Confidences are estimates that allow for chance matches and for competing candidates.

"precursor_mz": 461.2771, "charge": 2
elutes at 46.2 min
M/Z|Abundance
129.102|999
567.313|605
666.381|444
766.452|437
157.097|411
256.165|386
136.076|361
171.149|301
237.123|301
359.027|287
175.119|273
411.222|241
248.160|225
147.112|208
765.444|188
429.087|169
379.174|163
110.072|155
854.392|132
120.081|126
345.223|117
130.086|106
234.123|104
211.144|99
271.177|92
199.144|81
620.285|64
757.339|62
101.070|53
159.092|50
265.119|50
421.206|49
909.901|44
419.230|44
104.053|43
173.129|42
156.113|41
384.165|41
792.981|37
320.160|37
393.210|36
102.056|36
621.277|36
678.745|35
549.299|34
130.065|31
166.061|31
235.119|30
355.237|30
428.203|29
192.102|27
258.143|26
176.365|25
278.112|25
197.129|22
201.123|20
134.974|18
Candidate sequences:
1) GVVVGVYTK [90%]
Molecular formula: C43H72N10O12; Calculated monoisotopic mass: 920.5331 Da; Intensity explained: 63%; Backbone bonds with an ion: 6 of 8; Observed mass: 920.540 Da
Labelled peaks:
129.102  a2
567.313  y5
666.381  y6
157.097  b2
256.165  b3
136.076  immonium Y
171.149  int VV-28
237.123  int YT-28
411.222  y3
248.160  y2
147.112  y1
765.444  y7
130.086  y1-17
199.144  int VV
265.119  int YT
421.206  int GVYT
419.230  int VGVY
320.160  int GVY
393.210  y3-18
549.299  y5-18
355.237  b4

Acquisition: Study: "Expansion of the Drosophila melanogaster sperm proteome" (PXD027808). The sample is from Drosophila melanogaster. Proteins were digested with trypsin. Instrument | Q Exactive.